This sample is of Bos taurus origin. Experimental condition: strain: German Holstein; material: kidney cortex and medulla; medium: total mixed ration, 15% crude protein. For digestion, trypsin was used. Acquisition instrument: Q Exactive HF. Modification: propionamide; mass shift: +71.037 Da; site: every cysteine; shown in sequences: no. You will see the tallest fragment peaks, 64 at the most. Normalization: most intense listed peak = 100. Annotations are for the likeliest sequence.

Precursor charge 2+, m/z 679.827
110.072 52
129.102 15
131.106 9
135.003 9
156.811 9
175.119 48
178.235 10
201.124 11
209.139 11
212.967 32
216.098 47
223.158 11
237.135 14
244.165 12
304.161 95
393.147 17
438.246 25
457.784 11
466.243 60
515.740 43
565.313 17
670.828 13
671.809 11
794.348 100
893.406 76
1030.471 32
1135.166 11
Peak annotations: 794.348 y7+; 304.161 y2+; 893.406 y8+; 466.243 b4+; 110.072 Imm-H; 175.119 y1+; 216.098 b2+; 515.740 y9++; 1030.471 y9+; 438.246 a4+; 565.313 b5+; 237.135 internal HV; 670.828 precursor-H2O++; 209.139 internal HV-CO
Candidate: TNLHVGNGFDER
Estimated confidence: almost certain
Modified residues: none
Explained intensity: 79%
Cleavages seen: 6 of 11
Protein's organism: Bos taurus